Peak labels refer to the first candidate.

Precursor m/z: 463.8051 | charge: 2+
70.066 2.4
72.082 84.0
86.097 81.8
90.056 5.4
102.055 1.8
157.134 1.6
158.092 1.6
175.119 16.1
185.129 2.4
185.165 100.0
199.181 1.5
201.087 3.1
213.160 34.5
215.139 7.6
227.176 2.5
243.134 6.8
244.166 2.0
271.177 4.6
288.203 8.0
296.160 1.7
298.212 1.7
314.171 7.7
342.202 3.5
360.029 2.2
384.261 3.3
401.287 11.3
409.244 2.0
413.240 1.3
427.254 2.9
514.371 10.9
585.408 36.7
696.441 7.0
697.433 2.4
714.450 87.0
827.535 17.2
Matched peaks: 185.165: a2, 714.450: y6, 72.082: Imm-V, 86.097: Imm-L/I, 585.408: y5, 213.160: b2, 827.535: y7, 175.119: y1, 401.287: y3, 514.371: y4, 288.203: y2, 314.171: internal LEA, 215.139: internal LE-CO, 696.441: y6-H2O, 243.134: internal LE, 271.177: y2-NH3, 342.202: b3, 384.261: y3-NH3, 201.087: internal EA, 427.254: internal LEAL, 227.176: internal LL, 185.129: internal AL, 102.055: Imm-E, 296.160: internal LEA-H2O, 298.212: internal ALL, 158.092: y1-NH3, 157.134: internal AL-CO, 199.181: internal LL-CO, 413.240: b4
First choice: VLEALLLR, probability 0.99
Modifications: none | Molecular formula: C43H79N11O11 | Calculated mass: 925.5961 Da | Intensity explained: 97% | Bond coverage: 7 of 7 | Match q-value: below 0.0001 | Source protein: Type 1 encapsulin shell protein EncA (encA, Q1D6H4) | Precursor neutral mass: 925.596 Da | Residues whose order the peaks leave open: none

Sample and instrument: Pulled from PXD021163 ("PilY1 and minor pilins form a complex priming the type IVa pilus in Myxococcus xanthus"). Source species: Myxococcus xanthus DK 1622. Recorded for this sample: strain: DK1622 derivative. Proteolysis: trypsin. Note that the instrument was Q Exactive.